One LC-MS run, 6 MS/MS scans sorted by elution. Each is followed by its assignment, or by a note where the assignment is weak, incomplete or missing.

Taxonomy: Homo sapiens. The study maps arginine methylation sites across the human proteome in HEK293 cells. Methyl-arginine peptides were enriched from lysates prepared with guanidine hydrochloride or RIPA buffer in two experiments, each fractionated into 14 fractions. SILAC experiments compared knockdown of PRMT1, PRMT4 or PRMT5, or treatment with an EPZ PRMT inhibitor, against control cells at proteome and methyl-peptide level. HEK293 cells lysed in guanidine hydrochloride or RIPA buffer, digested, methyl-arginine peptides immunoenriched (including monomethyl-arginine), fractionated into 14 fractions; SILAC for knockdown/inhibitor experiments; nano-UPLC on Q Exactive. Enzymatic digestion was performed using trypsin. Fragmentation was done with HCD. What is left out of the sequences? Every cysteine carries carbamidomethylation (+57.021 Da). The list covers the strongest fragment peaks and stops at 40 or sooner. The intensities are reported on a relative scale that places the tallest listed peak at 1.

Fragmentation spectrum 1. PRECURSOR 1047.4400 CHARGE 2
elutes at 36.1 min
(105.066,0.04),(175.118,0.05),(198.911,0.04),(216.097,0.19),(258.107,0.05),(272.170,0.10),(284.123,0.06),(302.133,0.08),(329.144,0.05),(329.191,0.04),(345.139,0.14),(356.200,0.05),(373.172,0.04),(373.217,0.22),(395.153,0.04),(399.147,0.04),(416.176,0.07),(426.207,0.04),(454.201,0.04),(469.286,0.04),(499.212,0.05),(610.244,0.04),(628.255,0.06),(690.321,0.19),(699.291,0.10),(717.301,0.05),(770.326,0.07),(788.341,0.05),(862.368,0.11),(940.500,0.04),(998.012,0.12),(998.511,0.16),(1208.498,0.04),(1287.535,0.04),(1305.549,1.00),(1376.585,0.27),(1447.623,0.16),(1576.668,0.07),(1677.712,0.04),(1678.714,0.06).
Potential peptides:
1. SQEATEAAPSCVGDMADTPR as its M+1 isotope | highly likely, 90%
Calculated mass: 2091.8837 Da | Share of listed intensity explained: 83%
Assignments:
ion	m/z
y1	175.118
y2	272.170
y3	373.217
y6	690.321
y8	862.368
y11	1208.498
y12	1305.549
y13	1376.585
y14	1447.623
y15	1576.668
y16	1677.712
b2	216.097
b3	345.139
b4	416.176
b7	717.301
b8	788.341
y12-18	1287.535
b4-17	399.147
b5-18	499.212
b6-18	628.255
b7-18	699.291
b8-18	770.326
int QE	258.107
int EAT-18	284.123
int EAT	302.133
int QEA	329.144
int ATEA	373.172
y16 M+1	1678.714

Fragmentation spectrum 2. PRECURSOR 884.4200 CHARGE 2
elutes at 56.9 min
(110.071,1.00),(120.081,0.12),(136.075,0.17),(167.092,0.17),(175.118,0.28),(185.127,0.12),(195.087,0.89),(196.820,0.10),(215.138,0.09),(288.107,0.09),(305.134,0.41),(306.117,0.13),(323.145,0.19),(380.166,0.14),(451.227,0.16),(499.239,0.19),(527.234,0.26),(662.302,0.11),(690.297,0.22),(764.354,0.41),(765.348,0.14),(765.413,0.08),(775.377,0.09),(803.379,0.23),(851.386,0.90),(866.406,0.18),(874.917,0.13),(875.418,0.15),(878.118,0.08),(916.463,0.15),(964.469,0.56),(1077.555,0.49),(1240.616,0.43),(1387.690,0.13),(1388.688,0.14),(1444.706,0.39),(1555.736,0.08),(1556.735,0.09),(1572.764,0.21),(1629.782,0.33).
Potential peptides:
1. HGQGFYLISPSEFER as its M+1 isotope | highly likely, 90%
Calculated mass: 1765.8424 Da | Share of listed intensity explained: 91%
Assignments:
ion	m/z
y1	175.118
y3	451.227
y6	764.354
y7	851.386
y8	964.469
y9	1077.555
y10	1240.616
y11	1387.690
y12	1444.706
y13	1572.764
y14	1629.782
b2	195.087
b3	323.145
b4	380.166
b5	527.234
b6	690.297
b7	803.379
b8	916.463
y13-17	1555.736
b3-18	305.134
b3-17	306.117
a2	167.092
a5	499.239
a6	662.302
p-18(2+)	874.917
p-17(2+)	875.418
H immonium	110.071
F immonium	120.081
Y immonium	136.075
y11 M+1	1388.688
y13-17 M+1	1556.735

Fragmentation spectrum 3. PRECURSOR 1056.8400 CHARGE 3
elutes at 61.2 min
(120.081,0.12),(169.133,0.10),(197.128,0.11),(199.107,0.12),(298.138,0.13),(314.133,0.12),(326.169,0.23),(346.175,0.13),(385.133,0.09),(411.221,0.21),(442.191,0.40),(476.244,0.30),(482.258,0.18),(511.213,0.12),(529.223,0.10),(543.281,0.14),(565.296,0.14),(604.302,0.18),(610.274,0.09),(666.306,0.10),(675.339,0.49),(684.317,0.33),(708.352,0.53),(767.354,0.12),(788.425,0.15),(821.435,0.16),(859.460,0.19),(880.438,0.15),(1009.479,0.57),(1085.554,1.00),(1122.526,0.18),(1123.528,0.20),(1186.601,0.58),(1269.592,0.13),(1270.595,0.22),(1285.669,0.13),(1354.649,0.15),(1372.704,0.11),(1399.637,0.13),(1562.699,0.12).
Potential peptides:
1. PVEPAASDLEPFTPTDQ[Deamidated]SVTPEAIAQGGQSK | more likely than not, 70%
2. PVEPAASDLEPFTPTDQSVTPEAIAQGGQSK as its M+1 isotope | less likely, 25%
Either deamidation, or the instrument picked a heavier isotope.
Assignments (top candidate):
ion	m/z
y5	476.244
y6	604.302
y7	675.339
y8	788.425
y9	859.460
y11	1085.554
y11(2+)	543.281
y12	1186.601
y13	1285.669
y14	1372.704
b2	197.128
b3	326.169
b6	565.296
b8	767.354
b9	880.438
b10	1009.479
b13	1354.649
a2	169.133
int TP	199.107
int EPA	298.138
int PTD	314.133
int PFT	346.175
int PEAI	411.221
int PAASD	442.191
int PEAIA	482.258
F immonium	120.081

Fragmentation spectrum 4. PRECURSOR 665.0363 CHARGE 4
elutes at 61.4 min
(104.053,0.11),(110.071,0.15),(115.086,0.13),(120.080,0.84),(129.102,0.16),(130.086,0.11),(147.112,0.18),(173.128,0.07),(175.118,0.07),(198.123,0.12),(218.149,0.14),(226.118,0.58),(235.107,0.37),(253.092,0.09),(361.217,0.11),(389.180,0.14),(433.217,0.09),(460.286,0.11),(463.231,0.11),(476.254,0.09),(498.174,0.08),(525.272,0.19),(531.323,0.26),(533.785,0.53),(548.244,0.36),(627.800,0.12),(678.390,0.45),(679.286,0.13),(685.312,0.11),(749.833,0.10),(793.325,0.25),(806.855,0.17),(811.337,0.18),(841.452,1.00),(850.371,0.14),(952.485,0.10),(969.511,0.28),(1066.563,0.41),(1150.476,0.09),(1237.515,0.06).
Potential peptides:
1. EAIHDMNFSNEDMIREFDNMAK | highly likely, 90%
Calculated mass: 2656.1356 Da | Share of listed intensity explained: 52%
Assignments:
ion	m/z
y1	147.112
y2	218.149
y4	463.231
y10(2+)	627.800
y11(2+)	685.312
y12(2+)	749.833
y13(2+)	806.855
y14(2+)	850.371
b4(2+)	226.118
b7	811.337
y1-18	129.102
y1-17	130.086
b4-18	433.217
b5-18	548.244
b6-18	679.286
b7-18	793.325
int FS	235.107
int HD	253.092
int HDMN	498.174
M immonium	104.053
H immonium	110.071
F immonium	120.080
Apparently also in the isolation window: DFPQYFAVVSR (2+, m/z 664.83): y1 175.118, y3 361.217, y4 460.286, y5 531.323, y6 678.390, y7 841.452, y8 969.511, y9 1066.563

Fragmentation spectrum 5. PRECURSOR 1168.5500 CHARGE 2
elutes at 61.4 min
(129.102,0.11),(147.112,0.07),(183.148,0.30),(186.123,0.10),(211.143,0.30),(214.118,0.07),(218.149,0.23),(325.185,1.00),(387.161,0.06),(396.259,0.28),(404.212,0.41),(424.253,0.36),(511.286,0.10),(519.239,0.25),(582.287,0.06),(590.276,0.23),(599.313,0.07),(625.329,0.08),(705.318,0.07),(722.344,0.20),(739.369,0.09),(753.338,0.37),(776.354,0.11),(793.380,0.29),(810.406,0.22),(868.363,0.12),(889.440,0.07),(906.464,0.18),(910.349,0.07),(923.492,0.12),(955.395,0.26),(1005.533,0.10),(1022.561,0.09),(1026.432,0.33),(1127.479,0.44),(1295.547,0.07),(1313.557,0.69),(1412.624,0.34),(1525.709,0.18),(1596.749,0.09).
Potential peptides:
1. PLNVSNNALVWTASDYADGEAK as its M+1 isotope | highly likely, 90%
Calculated mass: 2334.1128 Da | Share of listed intensity explained: 95%
Assignments:
ion	m/z
y1	147.112
y2	218.149
y4	404.212
y5	519.239
y6	590.276
y7	753.338
y8	868.363
y9	955.395
y10	1026.432
y11	1127.479
y12	1313.557
y13	1412.624
y14	1525.709
y15	1596.749
b2	211.143
b3	325.185
b4	424.253
b5	511.286
b6	625.329
b7	739.369
b8	810.406
b9	923.492
b10	1022.561
y1-18	129.102
y12-18	1295.547
b7-17	722.344
b8-17	793.380
b9-17	906.464
b10-17	1005.533
a2	183.148
a4	396.259
int NV-28	186.123
int NV	214.118
int SNNA	387.161

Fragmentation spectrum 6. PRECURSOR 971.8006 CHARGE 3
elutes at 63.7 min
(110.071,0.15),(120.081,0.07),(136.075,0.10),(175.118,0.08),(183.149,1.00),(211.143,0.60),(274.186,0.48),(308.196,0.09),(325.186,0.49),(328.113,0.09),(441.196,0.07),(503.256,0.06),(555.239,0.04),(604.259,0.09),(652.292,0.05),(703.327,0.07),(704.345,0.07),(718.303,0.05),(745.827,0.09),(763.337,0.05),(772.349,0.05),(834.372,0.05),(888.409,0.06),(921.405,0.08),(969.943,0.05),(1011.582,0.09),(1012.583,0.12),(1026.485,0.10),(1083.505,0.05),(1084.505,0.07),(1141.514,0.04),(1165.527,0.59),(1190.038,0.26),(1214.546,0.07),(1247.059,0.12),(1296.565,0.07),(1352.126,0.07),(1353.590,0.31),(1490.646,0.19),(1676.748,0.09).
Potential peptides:
1. PLPINPDDLYVSVHGMPFSAMENDVR | almost certain, 99%
Calculated mass: 2912.3837 Da | Share of listed intensity explained: 90%
Assignments:
ion	m/z
y1	175.118
y2	274.186
y4	503.256
y6	763.337
y7	834.372
y8	921.405
y10	1165.527
y11	1296.565
y12	1353.590
y13	1490.646
y13(2+)	745.827
y15	1676.748
y16(2+)	888.409
y17(2+)	969.943
y18(2+)	1026.485
y20(2+)	1141.514
y21(2+)	1190.038
y22(2+)	1247.059
y24(2+)	1352.126
b2	211.143
b3	308.196
a2	183.149
int PIN	325.186
int PDD	328.113
int PDDL	441.196
int PDDLY	604.259
int PINPDD	652.292
int PDDLYV	703.327
H immonium	110.071
F immonium	120.081
Y immonium	136.075